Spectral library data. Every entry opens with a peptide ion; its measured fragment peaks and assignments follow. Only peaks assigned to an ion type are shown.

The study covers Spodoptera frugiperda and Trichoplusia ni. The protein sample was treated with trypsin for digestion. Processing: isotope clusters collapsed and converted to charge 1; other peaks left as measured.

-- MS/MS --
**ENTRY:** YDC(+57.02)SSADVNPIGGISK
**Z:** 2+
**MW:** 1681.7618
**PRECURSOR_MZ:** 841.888
ProductMz	Abundance	Annotation
129.102	15	y1-H2O
130.086	7	y1-NH3
133.043	72	imm C(cam)
136.076	86	imm Y
147.113	13	y1
183.149	11	PI-CO internal
211.144	5	PI internal
216.134	10	y2-H2O
220.075	12	C(+57.02)S-CO internal
228.134	9	IGG internal
230.059	7	C(+57.02)S-H2O internal
234.145	43	y2
248.070	20	C(+57.02)S internal
251.102	25	a2
274.103	6	SAD internal
276.065	15	DC(+57.02) internal
279.097	41	b2
317.091	12	C(+57.02)SS-H2O internal
325.187	20	NPI internal
329.146	5	DVN internal
335.102	7	C(+57.02)SS internal
347.229	8	y3
361.135	5	SSAD internal
404.250	23	y4
411.136	11	a3
438.273	13	PIGGI internal
439.128	28	b3
461.272	77	y5
525.305	7	PIGGIS internal
574.354	8	y6
671.408	100	y7
785.451	43	y8
884.518	24	y9
999.546	27	y10
1070.584	24	y11
1157.616	26	y12
1244.647	20	y13
1404.678	4	y14
P(correct): 99%

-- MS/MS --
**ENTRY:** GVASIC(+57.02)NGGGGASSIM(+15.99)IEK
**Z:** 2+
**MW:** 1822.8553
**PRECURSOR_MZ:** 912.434
ProductMz	Abundance	Annotation
129.102	71	a2
130.086	14	y1-NH3
133.043	38	imm C(cam)
147.113	29	y1
157.097	80	b2
159.077	24	AS internal
173.129	23	SI-CO internal
183.113	13	SI-H2O internal
201.123	10	SI internal
228.134	46	b3
258.145	35	y2-H2O
275.081	22	C(+57.02)N internal
276.155	32	y2
297.156	100	b4-H2O
315.166	55	b4
332.103	13	C(+57.02)NG internal
389.239	25	y3
390.169	8	M(+15.99)IE internal
410.241	24	b5-H2O
472.277	39	y4-CH4SO
536.275	54	y4
585.361	11	y5-CH4SO
649.364	15	y5
672.395	14	y6-CH4SO
736.393	18	y6
759.427	19	y7-CH4SO
823.423	27	y7
887.485	13	y9-CH4SO
894.458	8	y8
951.481	16	y9
1001.529	19	y11-CH4SO
1008.508	22	y10
1058.548	37	y12-CH4SO
1065.525	24	y11
1122.546	39	y12
1172.591	27	y13-CH4SO
1219.563	8	y13-NH3
1236.590	23	y13
1332.622	37	y14-CH4SO
1379.591	9	y14-NH3
1396.621	28	y14
P(correct): 99%